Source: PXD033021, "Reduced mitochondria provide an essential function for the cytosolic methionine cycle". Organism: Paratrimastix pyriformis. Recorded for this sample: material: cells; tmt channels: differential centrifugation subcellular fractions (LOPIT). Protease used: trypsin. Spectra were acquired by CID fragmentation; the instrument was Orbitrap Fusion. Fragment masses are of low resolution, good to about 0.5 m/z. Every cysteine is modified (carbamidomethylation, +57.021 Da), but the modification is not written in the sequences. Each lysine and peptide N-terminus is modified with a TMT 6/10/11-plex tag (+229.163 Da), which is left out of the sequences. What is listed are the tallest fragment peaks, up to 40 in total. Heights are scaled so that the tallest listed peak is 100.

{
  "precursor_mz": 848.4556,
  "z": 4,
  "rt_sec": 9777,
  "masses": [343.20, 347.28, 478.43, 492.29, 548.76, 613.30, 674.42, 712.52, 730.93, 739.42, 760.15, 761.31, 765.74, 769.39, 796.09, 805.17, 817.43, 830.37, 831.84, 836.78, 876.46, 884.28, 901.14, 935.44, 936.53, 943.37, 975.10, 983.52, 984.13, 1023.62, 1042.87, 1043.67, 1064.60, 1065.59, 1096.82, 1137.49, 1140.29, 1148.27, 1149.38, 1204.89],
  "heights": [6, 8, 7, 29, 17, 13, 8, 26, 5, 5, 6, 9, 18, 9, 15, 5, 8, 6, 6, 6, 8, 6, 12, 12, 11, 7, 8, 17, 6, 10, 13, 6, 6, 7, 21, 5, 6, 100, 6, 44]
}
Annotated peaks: 347.28 y3 +GDR, 817.43 y7, 901.14 y16++, 1042.87 y19++ +GNL, 1148.27 y21++ +PI, 1204.89 y22++ +L, 613.30 b4, 712.52 b5 +V, 769.39 b6 +G, 983.52 b8 +N[Deamidated]V, 492.29 b8++, 1096.82 b9 +L, 796.09 b14++
Top candidate: AQLAVGN[Deamidated]VLPIGNLPEGTIICNVEQNVGDR (prob. 0.85)
Calculated mass: 3389.7816 Da | Precursor mass error: +3.4 ppm | Share of listed intensity explained: 60% | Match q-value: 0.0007 | Order not fixed by the main ion series: A1-A4, N7-V8, P10-I11, G12-L14, P15-V23, E24-V27, G28-R30